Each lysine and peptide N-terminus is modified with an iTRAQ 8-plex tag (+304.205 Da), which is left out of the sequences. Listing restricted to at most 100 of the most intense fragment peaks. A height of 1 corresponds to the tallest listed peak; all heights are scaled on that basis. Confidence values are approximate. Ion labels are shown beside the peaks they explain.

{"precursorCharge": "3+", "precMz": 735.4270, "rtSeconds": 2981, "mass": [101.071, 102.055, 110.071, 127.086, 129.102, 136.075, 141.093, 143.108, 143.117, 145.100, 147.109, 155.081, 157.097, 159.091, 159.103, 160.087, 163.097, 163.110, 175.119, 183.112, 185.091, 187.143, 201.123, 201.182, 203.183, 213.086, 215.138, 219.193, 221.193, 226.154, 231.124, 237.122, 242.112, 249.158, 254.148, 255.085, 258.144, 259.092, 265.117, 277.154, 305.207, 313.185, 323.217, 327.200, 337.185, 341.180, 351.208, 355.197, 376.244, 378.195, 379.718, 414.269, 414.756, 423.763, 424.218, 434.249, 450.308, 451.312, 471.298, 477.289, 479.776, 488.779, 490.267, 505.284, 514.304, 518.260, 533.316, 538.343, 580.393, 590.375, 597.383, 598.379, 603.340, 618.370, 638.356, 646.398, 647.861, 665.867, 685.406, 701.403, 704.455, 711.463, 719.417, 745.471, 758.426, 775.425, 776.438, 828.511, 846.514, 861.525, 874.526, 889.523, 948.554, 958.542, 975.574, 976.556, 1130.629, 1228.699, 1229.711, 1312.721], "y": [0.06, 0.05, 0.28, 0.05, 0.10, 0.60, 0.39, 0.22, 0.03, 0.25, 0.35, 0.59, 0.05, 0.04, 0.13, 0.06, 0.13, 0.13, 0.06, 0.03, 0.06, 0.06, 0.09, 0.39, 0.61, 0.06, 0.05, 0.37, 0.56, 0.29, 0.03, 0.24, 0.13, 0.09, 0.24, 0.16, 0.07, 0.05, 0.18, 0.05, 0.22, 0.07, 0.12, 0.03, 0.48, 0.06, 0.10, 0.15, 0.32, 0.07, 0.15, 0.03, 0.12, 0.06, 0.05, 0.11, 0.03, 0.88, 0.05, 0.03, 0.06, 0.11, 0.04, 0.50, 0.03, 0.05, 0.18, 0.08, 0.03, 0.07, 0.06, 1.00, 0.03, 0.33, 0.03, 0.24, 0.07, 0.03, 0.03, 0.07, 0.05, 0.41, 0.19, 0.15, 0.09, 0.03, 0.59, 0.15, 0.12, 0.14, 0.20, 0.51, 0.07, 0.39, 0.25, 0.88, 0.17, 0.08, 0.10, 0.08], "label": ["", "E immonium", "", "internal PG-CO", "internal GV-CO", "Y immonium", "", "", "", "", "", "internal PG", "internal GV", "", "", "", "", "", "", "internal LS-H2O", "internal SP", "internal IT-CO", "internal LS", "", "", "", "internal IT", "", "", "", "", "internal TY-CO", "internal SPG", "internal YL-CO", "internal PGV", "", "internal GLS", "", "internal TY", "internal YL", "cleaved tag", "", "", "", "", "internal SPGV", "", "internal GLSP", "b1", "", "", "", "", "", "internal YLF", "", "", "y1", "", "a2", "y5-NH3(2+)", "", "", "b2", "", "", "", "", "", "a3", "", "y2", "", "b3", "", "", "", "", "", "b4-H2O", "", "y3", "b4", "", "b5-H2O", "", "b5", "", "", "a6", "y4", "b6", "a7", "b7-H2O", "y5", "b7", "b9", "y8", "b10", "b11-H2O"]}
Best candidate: AEITGLSPGVTYLFK
Posterior probability: 99%
Modified residues: only the fixed ones | Elemental formula: C89[13C]14H166N22[15N]2O28 | Explained intensity: 58% | Cleavage: one end was not made by the enzyme | Stretches of unproven order: P8-G9

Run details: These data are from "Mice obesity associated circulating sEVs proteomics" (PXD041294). Plasma/serum diluted in PBS, differential centrifugation, ultracentrifugation at 160,000 x g with 0.22 µm filtration to isolate sEVs; trypsin digestion, iTRAQ 8-plex labelling, two-dimensional LC, Q Exactive Orbitrap DDA top 20. The protein sample was treated with trypsin for digestion. Acquisition was done on Q Exactive.